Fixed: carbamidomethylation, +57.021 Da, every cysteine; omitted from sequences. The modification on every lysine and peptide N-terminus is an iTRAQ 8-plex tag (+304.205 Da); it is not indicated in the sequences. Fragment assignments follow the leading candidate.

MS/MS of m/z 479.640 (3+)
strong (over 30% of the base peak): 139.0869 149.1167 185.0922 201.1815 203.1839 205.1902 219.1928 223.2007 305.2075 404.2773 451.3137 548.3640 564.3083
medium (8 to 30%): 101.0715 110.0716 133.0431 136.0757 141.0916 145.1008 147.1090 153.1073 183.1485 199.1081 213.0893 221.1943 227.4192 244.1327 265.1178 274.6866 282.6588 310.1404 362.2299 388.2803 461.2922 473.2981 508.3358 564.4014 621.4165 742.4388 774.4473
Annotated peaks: 451.31 y1, 564.40 y2, 404.28 b1, 564.31 b2, 774.45 b4, 133.04 Imm-C(cam)
Matches:
1. VCPLVIK (near certain)
Modifications: only the fixed ones | Formula: C52[13C]14H117N15[15N]2O15S | Explained intensity: 23% | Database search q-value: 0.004 | Precursor neutral mass: 1435.898 Da | Residues the ladder does not order: P3-L4

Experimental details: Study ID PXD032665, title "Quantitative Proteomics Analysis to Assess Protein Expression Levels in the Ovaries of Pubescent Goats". Material from Capra hircus was analysed. Recorded for this sample: strain: Anhui white goat; material: ovary; itraq mix: prepubertal and pubertal ovaries. Peptides were generated by digestion with trypsin. Mass spectrometer used: Q Exactive HF.